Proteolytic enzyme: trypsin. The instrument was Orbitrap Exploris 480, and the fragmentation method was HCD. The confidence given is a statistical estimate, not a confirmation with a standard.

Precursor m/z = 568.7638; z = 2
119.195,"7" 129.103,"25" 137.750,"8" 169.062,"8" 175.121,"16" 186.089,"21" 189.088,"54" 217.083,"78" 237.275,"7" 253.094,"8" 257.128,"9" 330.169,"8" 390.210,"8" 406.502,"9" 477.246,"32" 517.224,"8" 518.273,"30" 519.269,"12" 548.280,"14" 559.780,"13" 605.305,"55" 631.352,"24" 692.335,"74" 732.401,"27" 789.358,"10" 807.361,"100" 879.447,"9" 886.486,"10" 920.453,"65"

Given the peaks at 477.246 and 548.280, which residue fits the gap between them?
A difference of 71.034 is observed; it matches alanine (A), residue mass 71.037.

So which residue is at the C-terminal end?
Arginine (R).

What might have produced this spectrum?
SELDSGASSQR, confident, 99%

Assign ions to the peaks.
y1 (175.12), y3 (390.21), y4 (477.25), y5 (548.28), y6 (605.31), y7 (692.34), y8 (807.36), y9 (920.45), b2 (217.08), b3 (330.17), y8-18 (789.36), a2 (189.09)

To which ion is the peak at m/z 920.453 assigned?
m/z 920.453 is y9: the last 9 residues (LDSGASSQR), charge 1+.